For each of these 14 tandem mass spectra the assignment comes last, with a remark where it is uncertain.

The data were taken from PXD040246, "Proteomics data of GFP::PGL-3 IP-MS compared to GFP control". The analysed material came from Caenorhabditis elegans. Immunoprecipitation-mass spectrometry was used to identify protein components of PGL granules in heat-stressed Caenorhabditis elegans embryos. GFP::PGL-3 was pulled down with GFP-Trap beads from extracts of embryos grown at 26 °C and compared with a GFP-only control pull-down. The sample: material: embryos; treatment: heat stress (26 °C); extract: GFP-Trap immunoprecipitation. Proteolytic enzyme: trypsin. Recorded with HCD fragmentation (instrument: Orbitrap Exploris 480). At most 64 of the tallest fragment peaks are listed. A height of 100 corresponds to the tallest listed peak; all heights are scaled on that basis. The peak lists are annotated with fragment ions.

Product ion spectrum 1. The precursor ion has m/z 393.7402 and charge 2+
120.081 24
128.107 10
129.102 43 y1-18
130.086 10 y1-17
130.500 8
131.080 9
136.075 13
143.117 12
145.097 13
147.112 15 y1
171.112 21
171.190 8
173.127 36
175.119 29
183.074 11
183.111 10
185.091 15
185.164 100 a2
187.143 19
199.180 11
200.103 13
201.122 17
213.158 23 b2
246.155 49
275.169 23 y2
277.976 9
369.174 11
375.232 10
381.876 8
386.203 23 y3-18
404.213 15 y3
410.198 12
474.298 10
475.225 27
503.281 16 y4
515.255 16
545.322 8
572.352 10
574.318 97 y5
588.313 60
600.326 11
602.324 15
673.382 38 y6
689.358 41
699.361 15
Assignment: IVAVEQK, almost certain
PTMs: none
Elemental formula: C35H63N9O11
Calculated monoisotopic mass: 785.4647 Da
Intensity explained: 41%
Observed mass: 785.466 Da
Residues whose order the peaks leave open: none

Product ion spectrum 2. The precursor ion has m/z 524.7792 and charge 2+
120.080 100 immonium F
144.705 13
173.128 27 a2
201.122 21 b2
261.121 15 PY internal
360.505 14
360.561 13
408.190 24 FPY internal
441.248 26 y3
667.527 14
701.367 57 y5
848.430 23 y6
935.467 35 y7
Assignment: ISFPYFFK, highly likely
PTMs: none
Elemental formula: C56H73N9O11
Calculated monoisotopic mass: 1047.5430 Da
Intensity explained: 86%
Observed mass: 1047.544 Da
Residues whose order the peaks leave open: P4-Y5, F6-K8

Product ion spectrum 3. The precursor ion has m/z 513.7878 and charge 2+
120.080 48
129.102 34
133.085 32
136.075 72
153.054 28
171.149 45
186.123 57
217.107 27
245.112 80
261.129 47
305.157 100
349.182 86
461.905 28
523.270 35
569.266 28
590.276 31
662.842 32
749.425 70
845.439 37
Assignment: not identified
Observed mass: 1025.561 Da

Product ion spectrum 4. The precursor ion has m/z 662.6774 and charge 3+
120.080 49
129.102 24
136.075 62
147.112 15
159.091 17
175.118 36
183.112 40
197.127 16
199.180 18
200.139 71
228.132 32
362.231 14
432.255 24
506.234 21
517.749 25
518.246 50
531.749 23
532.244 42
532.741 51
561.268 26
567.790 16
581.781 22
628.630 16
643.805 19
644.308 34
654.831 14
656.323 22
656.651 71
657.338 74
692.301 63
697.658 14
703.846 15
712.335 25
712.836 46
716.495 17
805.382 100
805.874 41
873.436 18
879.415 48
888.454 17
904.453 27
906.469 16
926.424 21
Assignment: not identified
Observed mass: 1985.010 Da

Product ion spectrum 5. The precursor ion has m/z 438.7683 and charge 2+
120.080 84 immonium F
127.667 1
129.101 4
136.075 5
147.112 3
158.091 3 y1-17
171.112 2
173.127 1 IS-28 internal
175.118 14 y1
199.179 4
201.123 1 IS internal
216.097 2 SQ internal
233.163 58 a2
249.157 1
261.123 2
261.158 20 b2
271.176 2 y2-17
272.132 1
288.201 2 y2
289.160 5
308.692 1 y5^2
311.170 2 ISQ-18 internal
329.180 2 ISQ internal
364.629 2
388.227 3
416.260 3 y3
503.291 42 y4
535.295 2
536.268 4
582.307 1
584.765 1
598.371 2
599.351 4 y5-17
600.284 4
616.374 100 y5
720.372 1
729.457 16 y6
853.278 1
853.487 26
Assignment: FLISQLR, highly likely
PTMs: none
Elemental formula: C41H69N11O10
Calculated monoisotopic mass: 875.5229 Da
Intensity explained: 82%
Observed mass: 875.522 Da
Residues whose order the peaks leave open: none

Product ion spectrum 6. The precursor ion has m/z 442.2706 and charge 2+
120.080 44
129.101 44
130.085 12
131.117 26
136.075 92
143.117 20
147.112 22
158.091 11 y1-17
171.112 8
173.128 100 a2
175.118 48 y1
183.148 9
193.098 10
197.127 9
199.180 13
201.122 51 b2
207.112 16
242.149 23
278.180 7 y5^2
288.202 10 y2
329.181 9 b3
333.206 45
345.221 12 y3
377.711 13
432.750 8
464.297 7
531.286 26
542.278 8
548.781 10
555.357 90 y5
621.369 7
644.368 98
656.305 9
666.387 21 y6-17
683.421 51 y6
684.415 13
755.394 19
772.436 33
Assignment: TVQPLGLR, highly likely
PTMs: none
Elemental formula: C39H70N12O11
Calculated monoisotopic mass: 882.5287 Da
Intensity explained: 39%
Observed mass: 882.527 Da
Residues whose order the peaks leave open: T1-V2, P4-L5

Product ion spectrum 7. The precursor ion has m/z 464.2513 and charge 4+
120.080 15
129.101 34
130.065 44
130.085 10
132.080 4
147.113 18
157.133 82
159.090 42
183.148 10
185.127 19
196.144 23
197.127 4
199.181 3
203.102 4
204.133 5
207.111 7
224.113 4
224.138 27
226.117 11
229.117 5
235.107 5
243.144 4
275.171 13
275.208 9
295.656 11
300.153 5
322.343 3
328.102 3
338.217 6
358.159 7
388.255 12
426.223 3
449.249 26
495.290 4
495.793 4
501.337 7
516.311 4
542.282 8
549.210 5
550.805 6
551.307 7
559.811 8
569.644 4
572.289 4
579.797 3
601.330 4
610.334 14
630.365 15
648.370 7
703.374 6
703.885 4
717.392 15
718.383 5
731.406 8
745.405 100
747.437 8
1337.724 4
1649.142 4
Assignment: no confident match
Observed mass: 1852.976 Da

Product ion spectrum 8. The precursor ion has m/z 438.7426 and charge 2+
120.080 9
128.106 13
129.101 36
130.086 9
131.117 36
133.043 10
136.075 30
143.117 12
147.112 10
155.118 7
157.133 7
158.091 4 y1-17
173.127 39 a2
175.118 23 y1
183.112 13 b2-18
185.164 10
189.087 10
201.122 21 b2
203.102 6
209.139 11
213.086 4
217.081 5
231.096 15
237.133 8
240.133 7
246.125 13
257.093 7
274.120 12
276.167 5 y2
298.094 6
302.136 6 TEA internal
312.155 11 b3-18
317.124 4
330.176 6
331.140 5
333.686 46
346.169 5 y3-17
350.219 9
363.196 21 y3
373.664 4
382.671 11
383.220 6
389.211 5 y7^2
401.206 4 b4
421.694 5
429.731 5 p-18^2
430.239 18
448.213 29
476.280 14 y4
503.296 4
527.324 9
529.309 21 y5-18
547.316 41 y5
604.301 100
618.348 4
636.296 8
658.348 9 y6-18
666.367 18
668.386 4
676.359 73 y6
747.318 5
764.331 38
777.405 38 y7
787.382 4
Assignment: VTEAISTR, almost certain
PTMs: none
Elemental formula: C36H65N11O14
Calculated monoisotopic mass: 875.4712 Da
Intensity explained: 36%
Observed mass: 875.471 Da
Residues whose order the peaks leave open: none

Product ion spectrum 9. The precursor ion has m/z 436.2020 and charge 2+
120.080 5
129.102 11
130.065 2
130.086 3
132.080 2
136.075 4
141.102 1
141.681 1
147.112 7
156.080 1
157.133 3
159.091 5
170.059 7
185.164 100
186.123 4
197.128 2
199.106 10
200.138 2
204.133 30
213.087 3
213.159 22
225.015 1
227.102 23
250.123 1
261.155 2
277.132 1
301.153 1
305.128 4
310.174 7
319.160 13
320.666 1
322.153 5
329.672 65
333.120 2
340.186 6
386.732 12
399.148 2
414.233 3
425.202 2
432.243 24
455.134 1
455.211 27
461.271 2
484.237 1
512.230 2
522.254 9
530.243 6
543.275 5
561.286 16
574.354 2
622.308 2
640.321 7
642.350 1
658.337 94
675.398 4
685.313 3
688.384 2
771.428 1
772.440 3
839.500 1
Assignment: not identified
Observed mass: 870.389 Da

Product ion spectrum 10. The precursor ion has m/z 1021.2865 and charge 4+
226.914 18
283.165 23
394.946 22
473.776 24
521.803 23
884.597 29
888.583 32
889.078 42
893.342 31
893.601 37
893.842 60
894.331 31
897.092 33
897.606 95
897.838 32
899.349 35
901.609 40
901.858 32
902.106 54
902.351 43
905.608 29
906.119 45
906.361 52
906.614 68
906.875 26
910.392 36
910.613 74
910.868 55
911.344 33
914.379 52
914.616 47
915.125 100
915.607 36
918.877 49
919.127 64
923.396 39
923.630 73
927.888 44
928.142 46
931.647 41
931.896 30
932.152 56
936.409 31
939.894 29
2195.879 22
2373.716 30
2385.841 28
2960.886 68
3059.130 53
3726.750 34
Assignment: no reliable match
Observed mass: 4081.117 Da

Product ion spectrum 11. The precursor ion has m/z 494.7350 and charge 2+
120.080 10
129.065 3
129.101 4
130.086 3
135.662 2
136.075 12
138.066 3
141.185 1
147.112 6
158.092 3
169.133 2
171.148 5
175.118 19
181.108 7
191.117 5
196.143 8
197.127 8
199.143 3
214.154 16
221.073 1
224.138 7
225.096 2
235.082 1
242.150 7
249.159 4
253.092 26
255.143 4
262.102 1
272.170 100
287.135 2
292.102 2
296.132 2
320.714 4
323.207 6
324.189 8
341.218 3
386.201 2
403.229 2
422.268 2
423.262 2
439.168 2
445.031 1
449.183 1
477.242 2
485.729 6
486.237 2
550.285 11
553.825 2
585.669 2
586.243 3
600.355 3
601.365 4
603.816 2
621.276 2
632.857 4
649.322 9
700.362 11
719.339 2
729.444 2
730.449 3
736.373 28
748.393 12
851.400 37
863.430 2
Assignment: none found
Observed mass: 987.455 Da

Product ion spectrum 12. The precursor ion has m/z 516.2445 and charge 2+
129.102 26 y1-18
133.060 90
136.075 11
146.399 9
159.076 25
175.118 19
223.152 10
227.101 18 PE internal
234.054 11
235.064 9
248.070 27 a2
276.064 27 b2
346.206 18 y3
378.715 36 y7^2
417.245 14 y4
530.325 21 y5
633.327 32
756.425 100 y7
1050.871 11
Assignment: DC(cam)PELAAQK, highly likely
PTMs: carbamidomethylation on C2
Elemental formula: C42H70N12O16S
Calculated monoisotopic mass: 1030.4753 Da
Intensity explained: 56%
Observed mass: 1030.474 Da
Residues whose order the peaks leave open: D1-C2, P3-E4, A7-K9

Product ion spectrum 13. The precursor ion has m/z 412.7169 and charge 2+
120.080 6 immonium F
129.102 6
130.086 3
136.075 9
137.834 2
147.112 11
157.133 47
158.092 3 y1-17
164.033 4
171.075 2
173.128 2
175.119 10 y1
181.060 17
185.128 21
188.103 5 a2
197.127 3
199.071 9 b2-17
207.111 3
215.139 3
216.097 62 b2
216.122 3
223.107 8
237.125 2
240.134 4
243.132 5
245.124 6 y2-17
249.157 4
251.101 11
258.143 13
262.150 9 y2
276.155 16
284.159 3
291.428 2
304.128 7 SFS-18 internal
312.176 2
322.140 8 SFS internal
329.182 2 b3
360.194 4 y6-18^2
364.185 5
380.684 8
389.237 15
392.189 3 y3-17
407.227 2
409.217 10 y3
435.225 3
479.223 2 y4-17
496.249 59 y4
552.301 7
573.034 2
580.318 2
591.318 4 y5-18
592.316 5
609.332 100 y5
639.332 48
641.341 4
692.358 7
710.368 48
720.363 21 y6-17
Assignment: SQLSFSR, highly likely
PTMs: none
Elemental formula: C35H57N11O12
Calculated monoisotopic mass: 823.4188 Da
Intensity explained: 48%
Observed mass: 823.419 Da
Residues whose order the peaks leave open: S1-Q2

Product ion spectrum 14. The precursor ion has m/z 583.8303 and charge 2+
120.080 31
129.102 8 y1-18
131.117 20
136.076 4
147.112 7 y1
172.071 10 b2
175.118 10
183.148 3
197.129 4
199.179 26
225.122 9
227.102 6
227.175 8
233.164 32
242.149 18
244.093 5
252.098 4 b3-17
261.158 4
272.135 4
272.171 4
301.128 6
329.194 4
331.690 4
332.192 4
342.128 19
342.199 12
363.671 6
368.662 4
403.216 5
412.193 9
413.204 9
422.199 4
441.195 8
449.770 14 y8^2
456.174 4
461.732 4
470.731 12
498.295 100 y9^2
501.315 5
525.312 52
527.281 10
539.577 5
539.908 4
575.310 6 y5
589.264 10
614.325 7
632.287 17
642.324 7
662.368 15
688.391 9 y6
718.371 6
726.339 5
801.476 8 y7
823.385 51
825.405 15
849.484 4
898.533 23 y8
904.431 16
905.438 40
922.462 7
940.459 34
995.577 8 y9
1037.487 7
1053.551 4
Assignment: GNPPLIQSNVK, highly likely
PTMs: none
Elemental formula: C51H87N15O16
Calculated monoisotopic mass: 1165.6455 Da
Intensity explained: 24%
Observed mass: 1165.646 Da
Residues whose order the peaks leave open: G1-N2, Q7-V10